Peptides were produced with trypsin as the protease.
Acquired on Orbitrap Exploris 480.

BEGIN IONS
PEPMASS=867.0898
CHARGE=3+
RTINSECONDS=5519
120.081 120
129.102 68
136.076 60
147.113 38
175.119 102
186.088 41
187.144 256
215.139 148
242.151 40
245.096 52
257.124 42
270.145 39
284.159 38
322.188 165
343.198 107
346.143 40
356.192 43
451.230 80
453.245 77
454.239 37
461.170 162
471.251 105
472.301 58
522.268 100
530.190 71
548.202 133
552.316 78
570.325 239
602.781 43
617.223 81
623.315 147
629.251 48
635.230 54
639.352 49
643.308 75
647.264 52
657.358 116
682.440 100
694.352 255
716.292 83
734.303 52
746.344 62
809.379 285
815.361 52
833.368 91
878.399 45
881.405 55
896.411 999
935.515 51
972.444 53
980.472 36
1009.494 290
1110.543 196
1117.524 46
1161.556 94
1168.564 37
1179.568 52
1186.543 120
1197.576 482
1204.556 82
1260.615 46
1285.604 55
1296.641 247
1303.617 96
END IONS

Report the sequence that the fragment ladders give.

The precursor is at m/z 867.0898, its charge is 3+, and its neutral mass is 2598.248 Da.

With water plus a proton (19.018) as the starting point, the y ladder from the C-terminus reads:
y1 175.119: +156.101 = R
y2 322.188: +147.069 = F
y3 451.230: +129.042 = E
y4 522.268: +71.038 = A
y5 623.315: +101.047 = T
y6 694.352: +71.037 = A
y7 809.379: +115.027 = D
y8 896.411: +87.032 = S
y9 1009.494: +113.083 = L/I
y10 1110.543: +101.049 = T
y11 1197.576: +87.033 = S
y12 1296.641: +99.065 = V
From the end of the y ladder to the whole peptide (MH+): 1302.61 = unidentified residues

b series | from N-terminus | start H+ (1.007):
b2 215.139: +214.132 = possibly L/I + T (order not shown)
b3 343.198: +128.059 = Q
b(n) 570.325: +227.127 = possibly A + R, or L/I + N, or Q + V (order not shown)
b(n) 657.358: +87.033 = S
b(n) 1117.524: +460.166 = unidentified residues
b(n) 1204.556: +87.032 = S
b(n) 1303.617: +99.061 = V

The steps fix [214.132 Da]Q[227.127 Da]S[460.166 Da]SVVSTLSDATAEFR, where a mass stands for residues that they leave open. Each L may be isoleucine.

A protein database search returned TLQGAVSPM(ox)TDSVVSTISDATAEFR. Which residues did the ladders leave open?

- TL: calculated 214.132, observed 214.132
- GAV: calculated 227.127, observed 227.127
- PM(ox)TD: calculated 460.163, observed 460.166
The peptide's calculated mass is 2598.248 Da.

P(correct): 0.99
Explained peaks: imm F = 120.081 | y1 = 175.119 | int. QG = 186.088 | a2 = 187.144 | b2 = 215.139 | int. LQ = 242.151 | int. PM(ox) = 245.096 | int. QGA = 257.124 | int. VSP = 284.159 | y2 = 322.188 | b3 = 343.198 | int. PM(ox)T = 346.143 | int. QGAV = 356.192 | y3 = 451.230 | b5-18 = 453.245 | int. PM(ox)TD = 461.170 | y4 = 522.268 | int. PM(ox)TDS = 548.202 | b6-18 = 552.316 | b6 = 570.325 | y5 = 623.315 | b7-18 = 639.352 | b7 = 657.358 | y6 = 694.352 | y7 = 809.379 | y8-18 = 878.399 | y8 = 896.411 | y9 = 1009.494 | y10 = 1110.543 | b11 = 1117.524 | y11-18 = 1179.568 | b12-18 = 1186.543 | y11 = 1197.576 | b12 = 1204.556 | b13-18 = 1285.604 | y12 = 1296.641 | b13 = 1303.617